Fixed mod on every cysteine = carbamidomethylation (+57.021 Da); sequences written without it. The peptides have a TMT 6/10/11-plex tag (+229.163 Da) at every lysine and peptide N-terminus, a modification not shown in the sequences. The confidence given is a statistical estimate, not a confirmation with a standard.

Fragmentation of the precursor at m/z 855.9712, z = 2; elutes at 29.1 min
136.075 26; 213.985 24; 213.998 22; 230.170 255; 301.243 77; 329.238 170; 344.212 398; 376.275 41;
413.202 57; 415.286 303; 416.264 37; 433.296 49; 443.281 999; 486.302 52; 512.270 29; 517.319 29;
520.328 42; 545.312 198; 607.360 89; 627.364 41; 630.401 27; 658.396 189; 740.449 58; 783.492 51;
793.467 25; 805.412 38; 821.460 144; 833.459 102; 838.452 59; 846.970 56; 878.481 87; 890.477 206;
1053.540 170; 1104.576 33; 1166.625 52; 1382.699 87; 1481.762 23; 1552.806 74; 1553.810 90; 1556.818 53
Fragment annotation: 376.28 -> y1 +K, 433.30 -> y2 +G, 520.33 -> y3 +S, 607.36 -> y4 +S, 833.46 -> y6 +PE, 890.48 -> y7 +G, 1053.54 -> y8 +Y, 1166.63 -> y9 +I, 1382.70 -> y11 +SE, 329.24 -> b1 +V, 545.31 -> b3 +SE, 658.40 -> b4 +I, 821.46 -> b5 +Y, 878.48 -> b6 +G, 1104.58 -> b8 +PE, 415.29 -> y2-H2O, 301.24 -> a1, 517.32 -> a3, 630.40 -> a4, 793.47 -> a5, 846.97 -> precursor-H2O^2, 136.08 -> immonium Y, 230.17 -> whole tag
Top candidate: VSEIYGPESSGK - 0.99
Calculated mass: 1709.9242 Da; Error: +2.2 ppm; Intensity explained: 54%; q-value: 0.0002; From protein: Protein RecA (recA, A0ABX6NL52); Neutral mass: 1709.928 Da; Stretches of unproven order: S2-E3, P7-E8

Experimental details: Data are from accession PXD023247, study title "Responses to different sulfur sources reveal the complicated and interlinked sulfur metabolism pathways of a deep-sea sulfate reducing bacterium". Species: Oceanidesulfovibrio marinus. Sample details: run type: fraction series; strain: CS1; material: cells. Digested with trypsin. Data were collected with HCD fragmentation on Q Exactive Plus.